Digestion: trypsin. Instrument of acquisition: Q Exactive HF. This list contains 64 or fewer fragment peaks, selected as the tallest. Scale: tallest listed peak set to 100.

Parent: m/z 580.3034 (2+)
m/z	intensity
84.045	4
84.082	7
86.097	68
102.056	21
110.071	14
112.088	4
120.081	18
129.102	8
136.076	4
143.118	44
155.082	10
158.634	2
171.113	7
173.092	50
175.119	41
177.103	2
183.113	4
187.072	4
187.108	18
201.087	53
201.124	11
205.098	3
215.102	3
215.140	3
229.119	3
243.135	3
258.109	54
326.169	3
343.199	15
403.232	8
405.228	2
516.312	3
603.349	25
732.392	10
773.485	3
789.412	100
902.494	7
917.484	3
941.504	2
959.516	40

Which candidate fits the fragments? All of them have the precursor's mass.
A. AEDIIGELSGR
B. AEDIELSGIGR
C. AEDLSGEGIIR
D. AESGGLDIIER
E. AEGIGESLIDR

E = AEGIGESLIDR. Matches (b and y ions) = 3 for A, 3 for B, 3 for C, 3 for D and 10 for E.

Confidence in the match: 99%
Assignments: 84.05 -> imm(E-H2O); 86.10 -> imm(L/I); 102.06 -> imm(E); 112.09 -> imm(R-NH3); 143.12 -> internal GI-CO; 171.11 -> internal GI; 173.09 -> a2; 175.12 -> y1; 183.11 -> internal SL-H2O; 187.07 -> internal EG; 201.09 -> b2; 201.12 -> internal SL; 229.12 -> internal ID; 258.11 -> b3; 403.23 -> y3; 516.31 -> y4; 603.35 -> y5; 732.39 -> y6; 789.41 -> y7; 902.49 -> y8; 941.50 -> y9-H2O; 959.52 -> y9